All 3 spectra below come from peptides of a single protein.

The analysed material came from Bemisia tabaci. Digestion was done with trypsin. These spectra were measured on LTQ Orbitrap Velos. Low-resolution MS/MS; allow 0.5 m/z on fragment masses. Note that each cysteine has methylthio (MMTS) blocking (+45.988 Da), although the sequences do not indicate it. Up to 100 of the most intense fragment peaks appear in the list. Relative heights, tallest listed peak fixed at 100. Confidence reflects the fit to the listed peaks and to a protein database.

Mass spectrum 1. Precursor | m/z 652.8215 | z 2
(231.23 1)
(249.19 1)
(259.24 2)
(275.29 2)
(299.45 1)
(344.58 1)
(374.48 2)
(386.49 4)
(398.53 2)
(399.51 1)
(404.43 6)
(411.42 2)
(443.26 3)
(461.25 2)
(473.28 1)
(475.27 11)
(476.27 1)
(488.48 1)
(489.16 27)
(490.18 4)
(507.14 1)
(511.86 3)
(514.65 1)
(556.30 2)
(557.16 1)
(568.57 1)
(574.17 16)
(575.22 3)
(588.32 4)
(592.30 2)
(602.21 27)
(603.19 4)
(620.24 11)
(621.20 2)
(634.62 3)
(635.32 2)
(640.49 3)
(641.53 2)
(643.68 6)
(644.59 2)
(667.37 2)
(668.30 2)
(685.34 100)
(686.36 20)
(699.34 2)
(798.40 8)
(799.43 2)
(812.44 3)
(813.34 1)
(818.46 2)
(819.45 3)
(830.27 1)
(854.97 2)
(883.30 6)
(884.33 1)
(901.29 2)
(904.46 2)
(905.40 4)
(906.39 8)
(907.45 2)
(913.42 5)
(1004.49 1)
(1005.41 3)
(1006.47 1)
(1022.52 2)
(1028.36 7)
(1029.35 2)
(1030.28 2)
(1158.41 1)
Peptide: EFDDLPLAEQK - 0.99
Assigned peaks:
mz,ion
475.27,y4
476.27,y4 isotope
489.16,b4-H2O
490.18,b4-H2O isotope
602.21,b5-H2O
603.19,b5-H2O isotope
620.24,b5
621.20,b5 isotope
667.37,y6-H2O
685.34,y6
686.36,y6 isotope
798.40,y7
799.43,y7 isotope
812.44,b7-H2O
813.34,b7-H2O isotope
883.30,b8-H2O
884.33,b8-H2O isotope
913.42,y8
1028.36,y9
1029.35,y9 isotope

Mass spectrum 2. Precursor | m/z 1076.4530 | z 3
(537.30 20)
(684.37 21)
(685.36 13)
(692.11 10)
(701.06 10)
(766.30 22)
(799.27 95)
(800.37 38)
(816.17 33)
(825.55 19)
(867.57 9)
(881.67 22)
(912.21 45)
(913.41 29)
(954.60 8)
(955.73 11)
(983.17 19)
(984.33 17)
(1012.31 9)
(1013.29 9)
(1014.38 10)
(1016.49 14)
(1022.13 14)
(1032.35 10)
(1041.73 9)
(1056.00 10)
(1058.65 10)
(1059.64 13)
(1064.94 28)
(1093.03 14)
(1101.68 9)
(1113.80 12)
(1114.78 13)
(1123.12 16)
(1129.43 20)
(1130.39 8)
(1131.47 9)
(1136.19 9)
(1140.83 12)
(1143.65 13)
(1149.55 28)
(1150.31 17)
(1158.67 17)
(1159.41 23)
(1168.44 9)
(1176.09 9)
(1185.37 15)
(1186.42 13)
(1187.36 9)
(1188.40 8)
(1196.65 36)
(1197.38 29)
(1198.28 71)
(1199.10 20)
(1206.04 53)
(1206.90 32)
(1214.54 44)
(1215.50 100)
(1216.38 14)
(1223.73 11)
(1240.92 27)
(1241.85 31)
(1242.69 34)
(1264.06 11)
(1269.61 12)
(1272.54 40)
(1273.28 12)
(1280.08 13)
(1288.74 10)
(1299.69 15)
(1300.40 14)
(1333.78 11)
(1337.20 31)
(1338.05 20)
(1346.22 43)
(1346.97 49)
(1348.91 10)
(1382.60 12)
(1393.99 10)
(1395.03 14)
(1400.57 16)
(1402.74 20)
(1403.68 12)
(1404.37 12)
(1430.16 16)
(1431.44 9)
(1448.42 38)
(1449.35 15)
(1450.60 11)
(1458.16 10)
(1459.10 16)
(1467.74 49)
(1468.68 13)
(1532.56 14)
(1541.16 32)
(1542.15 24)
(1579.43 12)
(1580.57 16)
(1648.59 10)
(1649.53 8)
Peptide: GSDFETLHELGTICVMCNDSAIDFNEFK - 0.99
Assigned peaks:
mz,ion
537.30,y4
684.37,y5
685.36,y5 isotope
799.27,y6
800.37,y6 isotope
912.21,y7
983.17,y8
1016.49,b9
1022.13,b18 2+
1123.12,b20 2+
1129.43,b10
1130.39,b10 isotope
1158.67,b21 2+
1168.44,b11-H2O or y10-NH3
1185.37,y10
1206.04,b22-H2O 2+
1272.54,b23 2+
1346.22,b24 2+
1346.97,y23 2+
1382.60,b13-H2O
1400.57,b13
1431.44,y12-NH3
1448.42,y12
1449.35,y12 isotope
1467.74,b26 2+
1541.16,b27 2+
1579.43,y13
1648.59,b15
1649.53,b15 isotope

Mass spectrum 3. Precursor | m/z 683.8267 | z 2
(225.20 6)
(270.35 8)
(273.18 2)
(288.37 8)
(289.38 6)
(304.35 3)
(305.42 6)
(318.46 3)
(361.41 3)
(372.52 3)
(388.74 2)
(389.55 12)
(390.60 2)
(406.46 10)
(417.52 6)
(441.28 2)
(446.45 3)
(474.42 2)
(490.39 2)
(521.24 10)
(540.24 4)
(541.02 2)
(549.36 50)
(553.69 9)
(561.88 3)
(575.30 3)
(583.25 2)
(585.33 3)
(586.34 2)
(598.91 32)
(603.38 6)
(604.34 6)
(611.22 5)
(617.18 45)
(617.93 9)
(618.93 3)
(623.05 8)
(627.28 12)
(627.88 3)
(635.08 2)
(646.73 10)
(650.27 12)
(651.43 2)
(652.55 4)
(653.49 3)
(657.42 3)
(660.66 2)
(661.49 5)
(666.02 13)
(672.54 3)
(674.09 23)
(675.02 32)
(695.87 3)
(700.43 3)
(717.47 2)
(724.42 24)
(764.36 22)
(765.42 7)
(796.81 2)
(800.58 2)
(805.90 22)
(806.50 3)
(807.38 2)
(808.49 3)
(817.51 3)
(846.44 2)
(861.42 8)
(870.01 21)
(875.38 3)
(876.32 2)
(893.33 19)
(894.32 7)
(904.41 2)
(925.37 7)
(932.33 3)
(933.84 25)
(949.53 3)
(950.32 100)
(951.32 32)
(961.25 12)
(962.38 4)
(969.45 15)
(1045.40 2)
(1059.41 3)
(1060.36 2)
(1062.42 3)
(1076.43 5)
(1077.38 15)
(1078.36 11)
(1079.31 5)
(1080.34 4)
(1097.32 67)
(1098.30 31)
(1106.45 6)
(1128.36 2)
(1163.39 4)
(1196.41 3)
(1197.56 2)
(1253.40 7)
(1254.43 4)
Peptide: IGVFGENEDTTGK - 0.99
Assigned peaks:
mz,ion
406.46,y4
474.42,b5
521.24,y5
549.36,y10 2+
585.33,b6-H2O
598.91,y11 2+
603.38,b6
627.28,y12 2+
650.27,y6
651.43,y6 isotope
675.02,prec-H2O 2+
700.43,b7-NH3
717.47,b7
764.36,y7
765.42,y7 isotope
846.44,b8
875.38,y8-H2O
893.33,y8
894.32,y8 isotope
932.33,y9-H2O
950.32,y9
951.32,y9 isotope
961.25,b9
962.38,b9 isotope
1045.40,b10-NH3
1062.42,b10
1097.32,y10
1098.30,y10 isotope
1163.39,b11
1196.41,y11
1197.56,y11 isotope
1253.40,y12
1254.43,y12 isotope

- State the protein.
  Calcium-transporting ATPase (BEMITA_LOCUS8786, A0A9P0AED8).

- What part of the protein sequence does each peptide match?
  GSDFETLHELGTICVMCNDSAIDFNEFK (407-434), IGVFGENEDTTGK (642-654), EFDDLPLAEQK (660-670).

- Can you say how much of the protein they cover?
  That is 52 of 1023 residues, so 5%.